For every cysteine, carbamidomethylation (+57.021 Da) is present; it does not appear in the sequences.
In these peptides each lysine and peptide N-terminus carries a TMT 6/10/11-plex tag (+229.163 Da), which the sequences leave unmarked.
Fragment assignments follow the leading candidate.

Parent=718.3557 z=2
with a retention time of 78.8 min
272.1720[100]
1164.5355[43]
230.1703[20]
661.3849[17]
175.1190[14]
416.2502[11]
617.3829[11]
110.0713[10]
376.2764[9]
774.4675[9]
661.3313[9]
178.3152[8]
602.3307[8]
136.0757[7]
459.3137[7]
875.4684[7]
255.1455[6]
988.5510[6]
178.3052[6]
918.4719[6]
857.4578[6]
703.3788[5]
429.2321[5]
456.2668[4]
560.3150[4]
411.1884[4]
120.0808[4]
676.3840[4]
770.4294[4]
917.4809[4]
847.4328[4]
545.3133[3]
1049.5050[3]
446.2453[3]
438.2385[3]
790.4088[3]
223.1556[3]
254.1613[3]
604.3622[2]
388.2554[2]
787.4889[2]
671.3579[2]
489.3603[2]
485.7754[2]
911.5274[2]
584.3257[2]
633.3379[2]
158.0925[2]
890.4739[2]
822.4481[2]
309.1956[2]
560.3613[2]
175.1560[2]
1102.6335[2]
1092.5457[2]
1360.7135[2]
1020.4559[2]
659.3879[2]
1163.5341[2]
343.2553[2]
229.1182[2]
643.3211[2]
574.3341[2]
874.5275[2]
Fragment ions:
* 175.1190 = y1 +R
* 272.1720 = y2 +P
* 1020.4559 = y9
* 416.2502 = b1 +W
* 602.3307 = b2 +W
* 703.3788 = b3 +T
* 790.4088 = b4 +S
* 847.4328 = b5 +G
* 918.4719 = b6 +A
* 1049.5050 = b7 +M
* 1164.5355 = b8 +D
* 158.0925 = y1-NH3
* 254.1613 = y2-H2O
* 255.1455 = y2-NH3
* 584.3257 = b2-H2O
* 388.2554 = a1
* 574.3341 = a2
* 890.4739 = a6
* 230.1703 = tag ion
Candidates:
#1 WWTSGAMDPR, 0.99
Mods: only the fixed ones | Calculated mass: 1434.6917 Da | Bonds covered: 9 of 9 | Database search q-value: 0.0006

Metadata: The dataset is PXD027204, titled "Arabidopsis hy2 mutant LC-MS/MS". Species of origin: Arabidopsis thaliana. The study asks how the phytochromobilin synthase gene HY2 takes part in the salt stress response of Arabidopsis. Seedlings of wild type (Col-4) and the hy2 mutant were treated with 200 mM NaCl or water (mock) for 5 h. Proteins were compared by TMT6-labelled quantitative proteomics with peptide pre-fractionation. The sample: strain: Col-4; material: seedlings; genotype: wild type; medium: half-strength Murashige and Skoog, 1% sucrose, agar; fraction: 5. Digestion enzyme: trypsin. Tandem mass spectra were obtained on Orbitrap Fusion Lumos by means of HCD fragmentation.